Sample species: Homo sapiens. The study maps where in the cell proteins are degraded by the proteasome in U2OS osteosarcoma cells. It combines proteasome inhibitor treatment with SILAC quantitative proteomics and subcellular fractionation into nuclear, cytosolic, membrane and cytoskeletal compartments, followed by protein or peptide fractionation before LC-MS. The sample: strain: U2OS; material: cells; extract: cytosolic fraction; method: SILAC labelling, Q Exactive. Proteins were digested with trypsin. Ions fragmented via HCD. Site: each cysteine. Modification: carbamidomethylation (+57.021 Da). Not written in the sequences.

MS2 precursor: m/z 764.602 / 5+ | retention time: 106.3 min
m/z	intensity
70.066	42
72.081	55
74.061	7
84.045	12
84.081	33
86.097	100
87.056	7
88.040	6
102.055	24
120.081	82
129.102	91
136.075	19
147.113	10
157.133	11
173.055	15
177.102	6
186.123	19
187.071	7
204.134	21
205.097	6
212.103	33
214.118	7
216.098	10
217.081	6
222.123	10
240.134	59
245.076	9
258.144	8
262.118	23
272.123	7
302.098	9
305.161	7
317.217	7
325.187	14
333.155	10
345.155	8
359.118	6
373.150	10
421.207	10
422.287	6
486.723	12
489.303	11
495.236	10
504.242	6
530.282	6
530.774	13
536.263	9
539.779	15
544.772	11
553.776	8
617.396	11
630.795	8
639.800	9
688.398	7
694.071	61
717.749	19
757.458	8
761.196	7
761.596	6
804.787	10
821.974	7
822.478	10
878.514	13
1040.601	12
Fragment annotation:
mz,ion
70.066,P immonium
72.081,V immonium
74.061,y1(2+)
84.045,E-H2O immonium
84.081,K-NH3 immonium
86.097,L/I immonium
87.056,N immonium
88.040,D immonium
102.055,a1
120.081,F immonium
129.102,y1-H2O
136.075,Y immonium
147.113,y1
173.055,internal GD
177.102,internal GF-CO
186.123,y2-H2O
187.071,internal DA
204.134,y2
205.097,internal GF
212.103,internal PN
214.118,internal NV
216.098,internal TN
217.081,internal DE-CO
240.134,b2-H2O
245.076,internal DE
258.144,b2
262.118,internal GGF
272.123,internal VGD
302.098,internal GDE
317.217,y3
325.187,internal PNI
333.155,internal GGFA
359.118,internal GDEG
421.207,b3
422.287,y8(2+)
489.303,y5
495.236,b9-H2O(2+)
504.242,b9(2+)
544.772,b10-H2O(2+)
553.776,b10(2+)
617.396,y6
630.795,b12-H2O(2+)
639.800,b12(2+)
694.071,y19(3+)
717.749,y20(3+)
761.196,p-NH3(5+)
804.787,y23(3+)
821.974,y15(2+)
822.478,y15(2+) isotope
878.514,y16(2+)
1040.601,y19(2+)
Leading candidate: EKYGKDATNVGDEGGFAPNILENKEGLELLKTAIGK
Match confidence: 0.90
PTMs: none
Calculated mass: 3817.9738 Da
Intensity explained: 89%
Bonds covered: 16 of 35
Protein: Alpha-enolase (ENO1, P06733)
Species: Homo sapiens